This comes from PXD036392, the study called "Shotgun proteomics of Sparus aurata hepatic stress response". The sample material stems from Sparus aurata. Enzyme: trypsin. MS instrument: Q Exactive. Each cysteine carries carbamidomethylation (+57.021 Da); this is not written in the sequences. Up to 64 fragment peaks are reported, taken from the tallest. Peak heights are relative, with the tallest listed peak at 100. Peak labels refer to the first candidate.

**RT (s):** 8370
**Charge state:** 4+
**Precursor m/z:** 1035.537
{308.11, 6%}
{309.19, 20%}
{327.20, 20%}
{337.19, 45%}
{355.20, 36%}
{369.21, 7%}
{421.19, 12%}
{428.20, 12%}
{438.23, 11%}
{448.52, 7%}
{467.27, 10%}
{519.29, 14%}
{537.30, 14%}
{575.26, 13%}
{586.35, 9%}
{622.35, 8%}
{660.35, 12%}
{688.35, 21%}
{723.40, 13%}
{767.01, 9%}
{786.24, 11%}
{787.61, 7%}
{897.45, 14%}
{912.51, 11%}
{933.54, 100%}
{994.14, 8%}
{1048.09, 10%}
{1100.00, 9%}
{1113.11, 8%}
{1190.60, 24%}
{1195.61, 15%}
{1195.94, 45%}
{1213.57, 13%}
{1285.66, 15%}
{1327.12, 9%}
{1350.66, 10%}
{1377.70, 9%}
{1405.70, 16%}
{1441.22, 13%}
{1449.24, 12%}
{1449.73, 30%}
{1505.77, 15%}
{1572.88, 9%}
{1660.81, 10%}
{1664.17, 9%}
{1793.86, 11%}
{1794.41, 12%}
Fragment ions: y7 (933.54) | y32^3+i (1195.94) | VPAS internal (355.20) | y26^2+i (1449.73) | PGICFL internal (688.35) | y25^2 (1405.70) | y27^2 (1505.77) | y32^3 (1195.61) | b6-18 (537.30) | PGICF internal (575.26) | y5 (723.40) | ICF internal (421.19) | y26^2 (1449.24) | PGIC internal (428.20) | b5-18 (438.23) | y7^2 (467.27) | y4 (586.35) | y13 (1572.88) | b4 (369.21)
Match: TVPASVPGICFLSGGQSEEEASIHLNAINQVPLHRPWK
Probability correct: 0.60
Measured neutral mass: 4138.119 Da